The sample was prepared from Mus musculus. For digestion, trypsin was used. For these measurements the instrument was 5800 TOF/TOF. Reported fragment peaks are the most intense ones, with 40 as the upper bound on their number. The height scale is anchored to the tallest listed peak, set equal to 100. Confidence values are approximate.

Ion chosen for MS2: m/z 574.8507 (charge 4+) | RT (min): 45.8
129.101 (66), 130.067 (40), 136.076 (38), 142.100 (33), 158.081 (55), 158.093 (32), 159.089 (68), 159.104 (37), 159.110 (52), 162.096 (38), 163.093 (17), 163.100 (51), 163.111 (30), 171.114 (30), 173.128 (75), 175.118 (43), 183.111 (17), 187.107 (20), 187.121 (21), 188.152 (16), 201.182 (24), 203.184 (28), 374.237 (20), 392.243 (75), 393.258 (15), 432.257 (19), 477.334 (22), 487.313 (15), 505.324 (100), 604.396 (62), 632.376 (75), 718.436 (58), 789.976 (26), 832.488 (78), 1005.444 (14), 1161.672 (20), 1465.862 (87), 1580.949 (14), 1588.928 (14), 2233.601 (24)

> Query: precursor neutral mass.
It is 2295.374 Da, since (m/z − 1.00728) × 4 gives that value.

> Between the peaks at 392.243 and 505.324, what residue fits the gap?
Measured gap 113.081 versus residue mass 113.084: a match to leucine or isoleucine (L/I).

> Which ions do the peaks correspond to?
  505.32 b2
  1465.86 y12
  832.49 y8
  632.38 y6
  392.24 b1
  604.40 b3
  718.44 b4
  175.12 y1
  158.09 y1-NH3
  171.11 int(LG)
  789.98 y13^2+
  477.33 a2
  187.11 int(SV)
  432.26 y4
  487.31 b2-H2O

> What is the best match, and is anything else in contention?
[iTRAQ8plex]-SLVNLGGSK[iTRAQ8plex]SISISVAR
Certainty: firm

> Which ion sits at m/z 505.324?
At m/z 505.324 the ion is b2, which denotes the first 2 residues (SL), charge 1+.

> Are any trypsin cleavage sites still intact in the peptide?
1 missed: after K9.

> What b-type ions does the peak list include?
b1, b2, b3 and b4.